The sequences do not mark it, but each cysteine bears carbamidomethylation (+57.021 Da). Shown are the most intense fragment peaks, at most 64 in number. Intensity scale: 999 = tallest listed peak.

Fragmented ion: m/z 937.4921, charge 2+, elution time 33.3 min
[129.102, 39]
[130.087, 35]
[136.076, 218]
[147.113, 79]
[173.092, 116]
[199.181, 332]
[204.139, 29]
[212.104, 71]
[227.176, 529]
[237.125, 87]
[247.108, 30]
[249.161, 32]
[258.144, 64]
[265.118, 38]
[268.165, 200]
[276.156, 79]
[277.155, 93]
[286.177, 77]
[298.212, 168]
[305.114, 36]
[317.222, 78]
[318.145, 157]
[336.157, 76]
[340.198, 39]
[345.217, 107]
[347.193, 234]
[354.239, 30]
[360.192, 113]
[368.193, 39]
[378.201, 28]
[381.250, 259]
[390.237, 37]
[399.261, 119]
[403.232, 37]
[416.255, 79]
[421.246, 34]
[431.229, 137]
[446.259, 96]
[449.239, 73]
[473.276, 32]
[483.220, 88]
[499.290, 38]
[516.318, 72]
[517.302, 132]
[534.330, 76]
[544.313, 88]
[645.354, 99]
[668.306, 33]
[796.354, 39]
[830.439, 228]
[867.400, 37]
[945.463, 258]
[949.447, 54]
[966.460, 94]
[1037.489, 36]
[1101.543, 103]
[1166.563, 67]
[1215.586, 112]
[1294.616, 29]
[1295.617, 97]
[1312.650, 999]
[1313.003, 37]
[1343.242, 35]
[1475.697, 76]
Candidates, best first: {"LLATYPNGVDGQQAVAEK": "confident"}
PTMs: none
Intensity explained: 79%
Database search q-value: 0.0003
Protein's organism: Sordaria macrospora
Order not shown by the fragments: N7-G8, D10-G11
Labelled peaks: 147.113: y1 +K | 276.156: y2 +E | 347.193: y3 +A | 446.259: y4 +V | 517.302: y5 +A | 645.354: y6 +Q | 945.463: y9 +DGQ | 1215.586: y12 +NGV | 1312.650: y13 +P | 1475.697: y14 +Y | 227.176: b2 +LL | 298.212: b3 +A | 399.261: b4 +T | 830.439: b8 | 1101.543: b11 +VDG | 129.102: y1-H2O | 130.087: y1-NH3 | 258.144: y2-H2O | 499.290: y5-H2O | 1294.616: y13-H2O | 1295.617: y13-NH3 | 381.250: b4-H2O | 544.313: b5-H2O | 199.181: a2 | 173.092: int. AT | 212.104: int. PN | 237.125: int. TY-CO | 247.108: int. TY-H2O | 265.118: int. TY | 268.165: int. LAT-H2O | 286.177: int. LAT | 318.145: int. ATY-H2O | 336.157: int. ATY | 368.193: int. PNGV | 449.239: int. LATY | 483.220: int. PNGVD | 136.076: Imm-Y

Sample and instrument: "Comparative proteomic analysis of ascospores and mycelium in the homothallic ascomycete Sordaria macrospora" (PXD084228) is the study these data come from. Sample organism: Sordaria macrospora. Recorded for this sample: genotype: wild type; medium: SWG medium. Protease for the digest: trypsin. Instrument used: Q Exactive HF. Fragmentation used: HCD.